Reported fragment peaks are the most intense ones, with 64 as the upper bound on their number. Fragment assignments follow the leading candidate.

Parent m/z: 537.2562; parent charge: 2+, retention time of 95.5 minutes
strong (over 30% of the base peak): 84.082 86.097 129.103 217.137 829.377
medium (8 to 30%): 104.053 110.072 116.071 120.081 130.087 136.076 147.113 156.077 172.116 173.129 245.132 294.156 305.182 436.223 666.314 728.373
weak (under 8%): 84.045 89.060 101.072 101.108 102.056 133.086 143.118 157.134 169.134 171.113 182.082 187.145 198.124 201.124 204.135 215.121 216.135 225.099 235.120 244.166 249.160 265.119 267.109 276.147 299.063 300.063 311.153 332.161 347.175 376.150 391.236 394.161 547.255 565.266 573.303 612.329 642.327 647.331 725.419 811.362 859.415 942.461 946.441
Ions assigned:
147.11,y1+ +K
204.14,y2+ +G
305.18,y3+ +T
436.22,y4+ +M
565.27,y5+ +E
666.31,y6+ +T
829.38,y7+ +Y
942.46,y8+ +I
245.13,b2+ +MI
129.10,y1-H2O+
130.09,y1-NH3+
547.26,y5-H2O+
811.36,y7-H2O+
217.14,a2+
265.12,internal YT
376.15,internal YTE-H2O
394.16,internal YTE
84.05,immonium E-H2O
84.08,immonium K-NH3
86.10,immonium L/I
101.11,immonium K
102.06,immonium E
104.05,immonium M
136.08,immonium Y
Interpretation: MIYTEMTGK
Confidence in the match: very strong
Modified residues: none
Elemental formula: C46H76N10O15S2
Precursor mass error: +4.2 ppm
Protein match: Transmembrane protein 209 (TMEM209, Q96SK2)
Location: 42-50
Precursor neutral mass: 1072.498 Da
Stretches of unproven order: none

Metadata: Material from Homo sapiens was analysed. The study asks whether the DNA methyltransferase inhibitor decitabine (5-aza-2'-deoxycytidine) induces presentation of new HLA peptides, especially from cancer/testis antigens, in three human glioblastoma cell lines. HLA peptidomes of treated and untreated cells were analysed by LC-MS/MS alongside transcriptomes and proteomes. Experimental condition: material: glioblastoma cell line cells. Acquired with HCD fragmentation.